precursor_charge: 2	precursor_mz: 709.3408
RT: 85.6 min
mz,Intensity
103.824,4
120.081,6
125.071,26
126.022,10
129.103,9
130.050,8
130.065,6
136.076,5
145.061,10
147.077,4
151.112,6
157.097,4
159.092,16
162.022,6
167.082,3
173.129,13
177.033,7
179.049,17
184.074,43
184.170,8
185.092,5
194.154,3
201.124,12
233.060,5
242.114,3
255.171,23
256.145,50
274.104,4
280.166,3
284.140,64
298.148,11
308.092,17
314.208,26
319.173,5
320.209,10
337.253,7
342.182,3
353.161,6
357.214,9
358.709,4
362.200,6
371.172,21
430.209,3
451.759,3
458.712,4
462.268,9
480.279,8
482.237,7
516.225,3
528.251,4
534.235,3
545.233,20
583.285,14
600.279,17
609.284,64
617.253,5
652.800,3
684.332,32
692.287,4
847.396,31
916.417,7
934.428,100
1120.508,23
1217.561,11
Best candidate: LSPWSYTTYRGS [0.99]
Modified residues: none
Formula: C65H92N16O20
Mass error: -0.2 ppm
Backbone bonds with an ion: 9 of 11
Source protein: 5-hydroxyisourate hydrolase (Urah, Q9CRB3)
Residues: 107-118
Protein's organism: Mus musculus
Observed mass: 1416.667 Da
Marked peaks:
* 934.428 = y(8)
* 284.140 = int. PW
* 609.284 = y(10)²⁺
* 256.145 = int. PW-CO
* 684.332 = y(6)
* 847.396 = y(7)
* 1120.508 = y(9)
* 371.172 = int. SPW
* 600.279 = y(10)-H2O²⁺
* 159.092 = Imm-W
* 583.285 = y(5)
* 173.129 = a(2)
* 201.124 = b(2)
* 1217.561 = y(10)
* 145.061 = y(2)-H2O
* 916.417 = y(8)-H2O
* 482.237 = y(4)
* 353.161 = int. SPW-H2O
* 185.092 = int. SP
* 319.173 = y(3)
* 136.076 = Imm-Y
* 157.097 = int. SP-CO
* 458.712 = y(8)-H2O²⁺
* 652.800 = y(11)²⁺
* 534.235 = int. PWSY
* 280.166 = b(3)-H2O
* 167.082 = int. SP-H2O

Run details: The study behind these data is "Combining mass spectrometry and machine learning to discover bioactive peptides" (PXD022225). The sample analysed here came from Mus musculus. Peptidome map of seven metabolically active mouse tissues (liver, muscle, ileum, brain, pancreas, epididymal and subcutaneous fat) from four diabetes-research mouse groups: leptin receptor-deficient db/db versus db/+ on C57BL/KS, and C57BL/6J on low-fat versus high-fat diet, with 12 animals per group. The data were used to train a machine learning model that ranks candidate bioactive peptides, some of which were then tested for function. Note that the peptides were measured with no protease digestion. Fragment ions were generated by HCD.